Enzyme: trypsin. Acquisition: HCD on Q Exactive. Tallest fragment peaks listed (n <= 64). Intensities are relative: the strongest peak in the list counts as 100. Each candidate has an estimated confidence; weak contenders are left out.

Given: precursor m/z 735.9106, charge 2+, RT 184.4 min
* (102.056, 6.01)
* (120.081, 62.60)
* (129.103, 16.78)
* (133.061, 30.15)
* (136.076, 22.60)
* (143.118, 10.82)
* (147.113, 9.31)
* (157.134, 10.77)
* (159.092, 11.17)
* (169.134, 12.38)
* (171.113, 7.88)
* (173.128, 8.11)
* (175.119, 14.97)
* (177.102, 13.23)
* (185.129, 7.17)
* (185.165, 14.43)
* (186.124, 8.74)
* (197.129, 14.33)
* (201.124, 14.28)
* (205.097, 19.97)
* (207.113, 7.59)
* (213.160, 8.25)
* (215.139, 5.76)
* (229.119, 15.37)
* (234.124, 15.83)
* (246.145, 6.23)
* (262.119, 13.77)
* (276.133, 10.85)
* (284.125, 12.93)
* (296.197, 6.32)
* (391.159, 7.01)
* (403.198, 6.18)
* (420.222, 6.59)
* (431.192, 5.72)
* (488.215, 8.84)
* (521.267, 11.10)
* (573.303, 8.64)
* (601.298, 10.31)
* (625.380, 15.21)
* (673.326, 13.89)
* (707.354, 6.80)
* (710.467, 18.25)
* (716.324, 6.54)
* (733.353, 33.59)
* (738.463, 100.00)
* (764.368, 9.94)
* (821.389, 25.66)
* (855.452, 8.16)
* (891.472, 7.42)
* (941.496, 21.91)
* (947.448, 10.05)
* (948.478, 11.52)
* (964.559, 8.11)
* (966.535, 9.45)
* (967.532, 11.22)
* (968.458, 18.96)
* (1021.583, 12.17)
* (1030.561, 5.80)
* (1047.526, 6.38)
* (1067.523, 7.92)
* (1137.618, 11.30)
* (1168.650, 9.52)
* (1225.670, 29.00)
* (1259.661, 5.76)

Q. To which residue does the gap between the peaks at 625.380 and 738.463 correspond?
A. Gap 113.083: leucine or isoleucine (L/I), residue mass 113.084.

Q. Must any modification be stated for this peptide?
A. No, there is none to report.

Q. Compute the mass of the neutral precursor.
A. The neutral mass is 1469.807 Da, from (m/z − 1.00728) × 2.

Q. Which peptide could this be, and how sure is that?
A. RINQLLPEGFGLN
P(correct): 99%

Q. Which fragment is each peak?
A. 738.46 [b_6] | 120.08 [Imm-F] | 733.35 [y_7] | 133.06 [y_1] | 1225.67 [b_11] | 710.47 [a_6] | 229.12 [y_2-NH3] | 625.38 [b_5] | 262.12 [int GFG] | 284.13 [int PEG] | 1021.58 [b_9] | 601.30 [int PEGFGL] | 1168.65 [b_10] | 488.22 [int PEGFG] | 964.56 [b_8] | 391.16 [int EGFG] | 716.32 [y_7-NH3] | 246.15 [y_2] | 102.06 [Imm-E] | 431.19 [int PEGF]

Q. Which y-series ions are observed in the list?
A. y1, y2 and y7.

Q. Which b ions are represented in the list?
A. b5, b6, b8, b9, b10 and b11.